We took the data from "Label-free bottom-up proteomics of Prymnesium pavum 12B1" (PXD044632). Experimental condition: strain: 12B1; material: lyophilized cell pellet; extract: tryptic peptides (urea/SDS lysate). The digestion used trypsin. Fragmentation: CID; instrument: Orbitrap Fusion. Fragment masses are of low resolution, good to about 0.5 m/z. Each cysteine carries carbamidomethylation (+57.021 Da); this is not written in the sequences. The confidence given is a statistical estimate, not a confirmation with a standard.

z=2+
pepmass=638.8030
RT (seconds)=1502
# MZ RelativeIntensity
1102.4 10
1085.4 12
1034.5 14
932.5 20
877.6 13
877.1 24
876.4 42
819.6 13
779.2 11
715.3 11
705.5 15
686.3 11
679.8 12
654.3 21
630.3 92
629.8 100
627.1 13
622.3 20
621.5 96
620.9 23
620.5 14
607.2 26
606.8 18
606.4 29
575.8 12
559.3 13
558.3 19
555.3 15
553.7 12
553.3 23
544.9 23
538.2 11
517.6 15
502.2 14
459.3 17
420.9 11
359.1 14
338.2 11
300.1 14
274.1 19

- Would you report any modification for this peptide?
  Reportable modification: yes; oxidation on M9.

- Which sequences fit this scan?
  GNAGTGNVM(+15.99)NAVR
Estimated confidence: firm, 99%

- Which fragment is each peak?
  m/z 629.8: prec-H2O 2+
m/z 876.4: y8
m/z 606.4: y5
m/z 553.3: y11 2+
m/z 654.3: b8-NH3
m/z 932.5: b10
m/z 274.1: y2
m/z 459.3: y4
m/z 705.5: y6
m/z 555.3: b7-NH3
m/z 1034.5: y10
m/z 300.1: b4
m/z 819.6: y7
m/z 1085.4: b12-NH3
m/z 1102.4: b12

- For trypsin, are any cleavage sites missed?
  Zero missed sites.